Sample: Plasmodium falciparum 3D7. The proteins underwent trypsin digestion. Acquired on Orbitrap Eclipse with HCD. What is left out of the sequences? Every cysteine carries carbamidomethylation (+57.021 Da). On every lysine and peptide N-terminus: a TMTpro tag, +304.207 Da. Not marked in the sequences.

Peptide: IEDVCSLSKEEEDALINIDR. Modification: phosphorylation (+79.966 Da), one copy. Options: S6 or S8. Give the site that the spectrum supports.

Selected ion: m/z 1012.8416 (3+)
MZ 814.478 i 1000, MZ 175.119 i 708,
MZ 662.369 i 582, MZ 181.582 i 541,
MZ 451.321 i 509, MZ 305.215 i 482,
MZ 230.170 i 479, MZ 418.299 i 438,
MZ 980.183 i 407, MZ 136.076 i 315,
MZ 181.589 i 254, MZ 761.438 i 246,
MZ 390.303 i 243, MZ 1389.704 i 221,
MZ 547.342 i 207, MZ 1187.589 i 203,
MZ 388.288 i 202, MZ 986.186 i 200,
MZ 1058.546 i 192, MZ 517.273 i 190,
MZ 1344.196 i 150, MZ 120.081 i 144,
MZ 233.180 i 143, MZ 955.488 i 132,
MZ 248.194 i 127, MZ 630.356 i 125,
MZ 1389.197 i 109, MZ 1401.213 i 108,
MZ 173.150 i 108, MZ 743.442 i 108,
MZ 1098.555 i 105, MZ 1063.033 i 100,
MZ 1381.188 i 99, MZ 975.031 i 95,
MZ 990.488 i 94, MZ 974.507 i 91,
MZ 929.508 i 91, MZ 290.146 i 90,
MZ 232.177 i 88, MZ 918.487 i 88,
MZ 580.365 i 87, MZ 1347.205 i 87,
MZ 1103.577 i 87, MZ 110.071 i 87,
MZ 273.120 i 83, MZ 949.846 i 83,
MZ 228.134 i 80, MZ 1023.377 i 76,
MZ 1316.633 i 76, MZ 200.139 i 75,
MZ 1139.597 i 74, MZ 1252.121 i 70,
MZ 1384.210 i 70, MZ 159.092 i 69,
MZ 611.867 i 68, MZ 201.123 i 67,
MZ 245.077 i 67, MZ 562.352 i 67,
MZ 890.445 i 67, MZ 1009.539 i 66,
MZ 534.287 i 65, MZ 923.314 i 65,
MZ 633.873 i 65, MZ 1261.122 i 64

S6 fits y13 2+ at 918.487 and y14 2+ at 975.031; the alternative, S8, fails to. IEDVCS(+79.97)LSKEEEDALINIDR, with S6 as the site.

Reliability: near certain, 99%
Peak identities: y1 at 175.12, IN-CO internal at 200.14, LS internal at 201.12, IN internal at 228.13, ED internal at 245.08, y2-NH3 at 273.12, y2 at 290.15, intact tag at 305.22, a1 at 390.30, b1 at 418.30, y4 at 517.27, b2 at 547.34, KE internal at 562.35, y5 at 630.36, b3 at 662.37, y6 at 743.44, b4 at 761.44, y7 at 814.48, y13 2+ at 918.49, y8 at 929.51, y14 2+ at 975.03, p-H3PO4 3+ at 980.18, b6-H3PO4 at 990.49, y15-H3PO4 2+ at 1009.54, y9 at 1058.55, b13-H3PO4 2+ at 1063.03, b14-H3PO4 2+ at 1098.56, b7-H3PO4 at 1103.58, y10 at 1187.59, b16-NH3 2+ at 1252.12, y19-H3PO4 2+ at 1261.12, y11 at 1316.63